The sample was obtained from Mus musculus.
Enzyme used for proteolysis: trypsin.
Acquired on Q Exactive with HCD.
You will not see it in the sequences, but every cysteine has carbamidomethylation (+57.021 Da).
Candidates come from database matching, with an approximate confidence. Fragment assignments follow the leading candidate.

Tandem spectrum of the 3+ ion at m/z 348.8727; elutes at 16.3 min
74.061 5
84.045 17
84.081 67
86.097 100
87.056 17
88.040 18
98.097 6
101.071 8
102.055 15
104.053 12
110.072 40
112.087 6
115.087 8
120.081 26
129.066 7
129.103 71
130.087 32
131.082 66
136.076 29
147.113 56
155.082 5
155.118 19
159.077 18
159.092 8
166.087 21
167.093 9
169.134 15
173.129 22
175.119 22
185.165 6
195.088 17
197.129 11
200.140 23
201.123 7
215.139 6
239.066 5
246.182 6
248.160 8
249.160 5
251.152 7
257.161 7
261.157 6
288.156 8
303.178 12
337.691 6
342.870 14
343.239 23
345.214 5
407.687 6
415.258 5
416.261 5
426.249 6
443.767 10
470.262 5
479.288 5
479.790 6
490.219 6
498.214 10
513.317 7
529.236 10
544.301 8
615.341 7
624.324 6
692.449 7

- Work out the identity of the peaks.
  86.097 imm. L/I, 129.103 y1-H2O, 84.081 imm. K-NH3, 131.082 a2, 147.113 y1, 110.072 imm. H, 130.087 y1-NH3, 343.239 y3, 159.077 b2, 342.870 p-H2O(3+), 443.767 y8(2+), 692.449 y6, 246.182 y2, 490.219 b5, 479.790 y9(2+) M+1, 74.061 y1(2+), 479.288 y9(2+), 415.258 y7(2+)

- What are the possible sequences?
  SAGHHLVPVK (99%)